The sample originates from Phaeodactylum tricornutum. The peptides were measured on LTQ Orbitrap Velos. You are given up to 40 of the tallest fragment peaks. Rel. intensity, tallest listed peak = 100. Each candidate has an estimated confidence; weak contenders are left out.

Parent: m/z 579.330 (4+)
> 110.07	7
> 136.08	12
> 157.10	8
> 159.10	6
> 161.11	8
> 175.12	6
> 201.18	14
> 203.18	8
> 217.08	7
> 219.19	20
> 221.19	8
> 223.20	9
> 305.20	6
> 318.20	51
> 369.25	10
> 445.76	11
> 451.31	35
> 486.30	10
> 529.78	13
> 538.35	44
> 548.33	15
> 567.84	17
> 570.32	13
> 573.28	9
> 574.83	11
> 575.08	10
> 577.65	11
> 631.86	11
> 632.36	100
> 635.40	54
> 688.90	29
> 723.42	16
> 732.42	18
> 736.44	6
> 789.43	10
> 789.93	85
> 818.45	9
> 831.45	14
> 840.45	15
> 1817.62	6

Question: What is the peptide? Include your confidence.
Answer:
1. [iTRAQ8plex]-K[iTRAQ8plex]FSYELSDTPSK[iTRAQ8plex] (99%)

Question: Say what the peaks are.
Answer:
451.31,y1
538.35,y2
635.40,y3
318.20,y3 2+
736.44,y4
369.25,b1 2+
486.30,b3 2+
567.84,b4 2+
632.36,b5 2+
688.90,b6 2+
732.42,b7 2+
789.93,b8 2+
840.45,b9 2+
723.42,b7-H2O 2+
831.45,b9-H2O 2+
574.83,precursor-H2O 4+
575.08,precursor-NH3 4+
217.08,internal DT
136.08,imm Y

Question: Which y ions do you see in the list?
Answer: y1, y2, y3 and y4.

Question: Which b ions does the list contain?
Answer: b1, b3, b4, b5, b6, b7, b8 and b9.

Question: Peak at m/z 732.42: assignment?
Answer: m/z 732.42 is b7 2+: the first 7 residues (KFSYELS), charge 2+.